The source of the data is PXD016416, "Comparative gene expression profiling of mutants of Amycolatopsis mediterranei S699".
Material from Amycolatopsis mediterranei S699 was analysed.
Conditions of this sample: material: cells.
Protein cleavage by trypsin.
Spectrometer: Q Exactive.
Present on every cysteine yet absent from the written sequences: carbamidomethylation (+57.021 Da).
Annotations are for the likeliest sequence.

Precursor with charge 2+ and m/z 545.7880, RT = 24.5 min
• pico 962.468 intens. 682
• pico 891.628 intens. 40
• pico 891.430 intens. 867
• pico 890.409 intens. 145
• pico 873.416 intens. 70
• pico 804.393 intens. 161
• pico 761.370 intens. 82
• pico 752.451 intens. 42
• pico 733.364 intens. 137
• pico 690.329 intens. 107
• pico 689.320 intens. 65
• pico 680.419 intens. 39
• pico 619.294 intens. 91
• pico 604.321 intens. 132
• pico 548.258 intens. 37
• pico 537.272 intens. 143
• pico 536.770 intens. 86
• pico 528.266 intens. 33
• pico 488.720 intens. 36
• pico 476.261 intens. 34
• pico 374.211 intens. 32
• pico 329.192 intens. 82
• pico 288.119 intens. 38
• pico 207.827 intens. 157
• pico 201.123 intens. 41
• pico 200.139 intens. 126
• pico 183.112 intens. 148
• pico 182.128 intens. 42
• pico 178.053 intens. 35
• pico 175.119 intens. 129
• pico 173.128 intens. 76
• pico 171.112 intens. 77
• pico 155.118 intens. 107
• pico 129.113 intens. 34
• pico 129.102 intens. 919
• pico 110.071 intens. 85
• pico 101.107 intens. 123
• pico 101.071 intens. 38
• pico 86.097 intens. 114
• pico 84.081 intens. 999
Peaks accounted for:
84.08 imm K-NH3
101.07 imm Q
101.11 a1
129.11 imm R
175.12 y1
182.13 b2-H2O
183.11 b2-NH3
200.14 b2
288.12 internal SAE
329.19 y3
476.26 y4
537.27 precursor-NH3²⁺
604.32 y5
733.36 y6
804.39 y7
873.42 y8-H2O
891.43 y8
962.47 y9
What it could be:
1. KASAEQFGPR, probability 99%
Modified residues: none
Precursor mass error: +4.3 ppm
Explained intensity: 62%
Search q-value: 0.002
Taxon: Amycolatopsis mediterranei
Neutral mass: 1089.561 Da
Cleavage: one end was not made by the enzyme
Order not shown by the fragments: G8-P9